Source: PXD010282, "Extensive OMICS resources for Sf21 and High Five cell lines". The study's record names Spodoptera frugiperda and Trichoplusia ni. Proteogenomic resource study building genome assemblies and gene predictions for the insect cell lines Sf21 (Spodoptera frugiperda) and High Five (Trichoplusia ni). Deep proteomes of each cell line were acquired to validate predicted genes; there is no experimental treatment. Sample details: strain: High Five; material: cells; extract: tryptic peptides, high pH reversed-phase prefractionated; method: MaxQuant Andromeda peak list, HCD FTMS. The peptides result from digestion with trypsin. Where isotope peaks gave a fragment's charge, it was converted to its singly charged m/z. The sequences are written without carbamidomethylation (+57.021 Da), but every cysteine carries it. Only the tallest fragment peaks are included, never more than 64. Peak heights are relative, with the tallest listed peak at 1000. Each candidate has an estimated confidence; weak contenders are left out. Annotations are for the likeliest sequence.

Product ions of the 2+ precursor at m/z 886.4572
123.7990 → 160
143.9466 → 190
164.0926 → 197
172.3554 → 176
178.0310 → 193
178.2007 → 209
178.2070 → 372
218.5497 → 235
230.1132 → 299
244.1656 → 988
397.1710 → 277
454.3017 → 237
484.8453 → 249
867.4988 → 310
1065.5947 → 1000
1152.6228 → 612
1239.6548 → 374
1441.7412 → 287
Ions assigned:
mz,ion
244.17,y2
454.30,y4
867.50,y8
1065.59,y10
1152.62,y11
1239.65,y12
1441.74,y14
230.11,b2
Candidate peptides:
1. QTTTTSSPTSPTQPIPK	99%
Elemental formula: C75H126N20O29
Mass error: -0.1 ppm
Matched intensity: 65%
From protein: Lethal(2) giant larvae protein isoform X1 (LOC113492109, A0A7E5VAA9)
Residues: 681-697
Taxon: Trichoplusia ni